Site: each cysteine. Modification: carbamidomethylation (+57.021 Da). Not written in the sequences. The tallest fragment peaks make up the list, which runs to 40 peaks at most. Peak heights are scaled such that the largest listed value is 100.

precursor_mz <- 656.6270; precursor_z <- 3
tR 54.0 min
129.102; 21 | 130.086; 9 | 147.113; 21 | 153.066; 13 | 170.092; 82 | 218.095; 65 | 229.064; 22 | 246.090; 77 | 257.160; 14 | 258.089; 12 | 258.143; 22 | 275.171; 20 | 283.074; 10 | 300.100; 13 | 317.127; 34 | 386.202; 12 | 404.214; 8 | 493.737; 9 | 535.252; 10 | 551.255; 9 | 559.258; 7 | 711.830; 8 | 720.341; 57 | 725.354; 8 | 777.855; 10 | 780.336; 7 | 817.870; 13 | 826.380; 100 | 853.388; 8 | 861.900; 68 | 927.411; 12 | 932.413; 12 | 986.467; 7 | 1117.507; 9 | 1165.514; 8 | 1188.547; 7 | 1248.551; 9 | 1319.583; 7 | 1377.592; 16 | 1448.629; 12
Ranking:
#1 NMAPDLRQDFNMMEQK: 99%
PTMs: none
Formula: C81H130N24O27S3
Calculated mass: 1966.8699 Da
Intensity explained: 75%
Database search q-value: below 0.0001
Precursor neutral mass: 1966.859 Da
Residues whose order the peaks leave open: N1-M2, L6-D9, N11-M12
Annotation:
  129.102 y1-H2O
  130.086 y1-NH3
  147.113 y1
  218.095 a2
  229.064 b2-NH3
  246.090 b2
  257.160 y2-H2O
  258.143 y2-NH3
  275.171 y2
  300.100 b3-NH3
  317.127 b3
  386.202 y3-H2O
  404.214 y3
  535.252 y4
  551.255 y13 3+
  711.830 y11-NH3 2+
  720.341 y11 2+
  725.354 int PDLRQD
  777.855 y12 2+
  780.336 y6
  817.870 y13-NH3 2+
  826.380 y13 2+
  853.388 y14-NH3 2+
  861.900 y14 2+
  927.411 y7
  1188.547 b10

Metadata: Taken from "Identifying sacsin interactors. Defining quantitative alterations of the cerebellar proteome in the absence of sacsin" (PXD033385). The study covers Homo sapiens and Mus musculus. Digestion was done with trypsin. Fragmented by HCD.